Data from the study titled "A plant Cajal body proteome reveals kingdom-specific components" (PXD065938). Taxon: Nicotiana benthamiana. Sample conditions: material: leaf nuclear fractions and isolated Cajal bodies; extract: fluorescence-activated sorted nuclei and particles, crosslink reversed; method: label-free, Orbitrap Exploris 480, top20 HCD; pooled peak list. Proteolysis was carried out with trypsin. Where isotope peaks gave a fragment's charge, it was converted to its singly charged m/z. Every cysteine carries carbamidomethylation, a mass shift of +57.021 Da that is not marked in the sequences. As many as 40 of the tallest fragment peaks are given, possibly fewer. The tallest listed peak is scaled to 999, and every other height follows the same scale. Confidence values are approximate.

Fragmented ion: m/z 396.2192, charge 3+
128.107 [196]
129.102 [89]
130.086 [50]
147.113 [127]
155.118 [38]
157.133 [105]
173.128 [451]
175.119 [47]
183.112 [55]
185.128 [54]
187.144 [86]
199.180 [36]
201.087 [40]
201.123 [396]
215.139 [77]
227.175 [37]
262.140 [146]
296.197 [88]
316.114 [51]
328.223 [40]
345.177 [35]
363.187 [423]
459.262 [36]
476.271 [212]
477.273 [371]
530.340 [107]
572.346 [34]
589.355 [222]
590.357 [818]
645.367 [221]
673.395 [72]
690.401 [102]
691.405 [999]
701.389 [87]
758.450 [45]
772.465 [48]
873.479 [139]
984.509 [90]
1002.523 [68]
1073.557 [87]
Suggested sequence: LAEDIDGAVKR, probability 0.99
Mods: none | Theoretical neutral mass: 1185.6354 Da | Error: +0.4 ppm | Share of listed intensity explained: 15% | Bond coverage: 7 of 10 | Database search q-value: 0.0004 | Order taken from the database: G7-K10
Fragment assignments:
a2 157.13
y1 175.12
b2 185.13
y5 530.34
y6 645.37
y7 758.45
y8 873.48
y9-H2O 984.51
y9 1002.52
y10 1073.56